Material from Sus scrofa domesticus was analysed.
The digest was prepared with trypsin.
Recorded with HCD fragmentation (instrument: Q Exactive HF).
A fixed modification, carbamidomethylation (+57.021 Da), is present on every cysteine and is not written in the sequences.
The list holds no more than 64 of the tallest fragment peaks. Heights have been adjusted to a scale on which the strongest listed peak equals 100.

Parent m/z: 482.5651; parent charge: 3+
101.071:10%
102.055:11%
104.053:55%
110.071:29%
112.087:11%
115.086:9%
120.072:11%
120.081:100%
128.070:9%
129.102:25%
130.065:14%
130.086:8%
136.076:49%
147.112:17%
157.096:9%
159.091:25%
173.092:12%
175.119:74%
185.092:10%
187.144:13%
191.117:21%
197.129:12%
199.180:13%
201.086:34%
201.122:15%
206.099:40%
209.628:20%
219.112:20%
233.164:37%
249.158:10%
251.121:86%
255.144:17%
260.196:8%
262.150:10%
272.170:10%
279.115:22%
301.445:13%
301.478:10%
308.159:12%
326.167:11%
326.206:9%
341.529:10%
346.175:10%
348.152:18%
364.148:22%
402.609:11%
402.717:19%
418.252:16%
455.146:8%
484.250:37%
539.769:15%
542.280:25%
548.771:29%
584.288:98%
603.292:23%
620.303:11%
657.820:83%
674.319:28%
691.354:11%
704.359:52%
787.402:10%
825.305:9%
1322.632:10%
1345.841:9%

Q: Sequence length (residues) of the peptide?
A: The peptide has 12 residues.

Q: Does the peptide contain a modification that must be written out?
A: No, none.

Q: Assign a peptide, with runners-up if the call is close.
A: MFAEYLASDSRR
Reliability: 99%

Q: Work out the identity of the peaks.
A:
E immonium	102.055
M immonium	104.053
R-NH3 immonium	112.087
F immonium	120.081
Y immonium	136.076
internal AE-CO	173.092
y1	175.119
internal FA-CO	191.117
internal AE	201.086
y3²⁺	209.628
internal FA	219.112
a2	251.121
b2	279.115
y6²⁺	346.175
internal FAE	348.152
internal AEY	364.148
y7²⁺	402.717
y3	418.252
y8²⁺	484.250
y9-H2O²⁺	539.769
y9²⁺	548.771
y10²⁺	584.288
y5	620.303
y11²⁺	657.820
y6-NH3	674.319
y6	691.354
y7-NH3	787.402

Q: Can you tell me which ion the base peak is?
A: m/z 120.081 is due to F immonium, that is, the immonium ion of phenylalanine.

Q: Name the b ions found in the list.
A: b2.